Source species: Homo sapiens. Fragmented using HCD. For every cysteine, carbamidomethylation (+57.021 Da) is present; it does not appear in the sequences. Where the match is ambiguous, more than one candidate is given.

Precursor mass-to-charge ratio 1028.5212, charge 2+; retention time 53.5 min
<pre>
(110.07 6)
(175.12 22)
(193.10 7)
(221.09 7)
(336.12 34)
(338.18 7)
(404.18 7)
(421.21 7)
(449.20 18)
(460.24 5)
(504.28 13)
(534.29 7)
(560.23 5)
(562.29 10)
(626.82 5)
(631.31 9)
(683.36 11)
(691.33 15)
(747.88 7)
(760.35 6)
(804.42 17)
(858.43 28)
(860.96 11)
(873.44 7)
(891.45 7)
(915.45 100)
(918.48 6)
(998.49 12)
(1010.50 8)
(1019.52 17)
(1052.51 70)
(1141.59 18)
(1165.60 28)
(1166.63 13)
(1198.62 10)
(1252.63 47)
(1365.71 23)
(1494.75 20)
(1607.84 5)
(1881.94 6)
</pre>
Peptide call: GYDLLELSLHGPQETLDR (confidence 99%)
Mods: none; Theoretical neutral mass: 2055.0273 Da; Precursor mass error: +0.3 ppm; Intensity explained: 90%; Bond coverage: 12 of 17; Protein: Malonyl-CoA-acyl carrier protein transacylase, mitochondrial (MCAT, Q8IVS2); Location: 99-116; Taxon: Homo sapiens; Measured neutral mass: 2055.028 Da
Peak labels:
110.07 → H immonium
175.12 → y1
193.10 → a2
221.09 → b2
336.12 → b3
338.18 → int. SLH
421.21 → a4
449.20 → b4
504.28 → y4
534.29 → a5
562.29 → b5
626.82 → y11++
683.36 → y12++
691.33 → b6
747.88 → y13++
804.42 → b7
858.43 → y7
860.96 → y15++
873.44 → b8-H2O
891.45 → b8
915.45 → y8
918.48 → y16++
1019.52 → precursor-H2O++
1052.51 → y9
1141.59 → b10
1165.60 → y10
1198.62 → b11
1252.63 → y11
1365.71 → y12
1494.75 → y13
1607.84 → y14
1881.94 → b17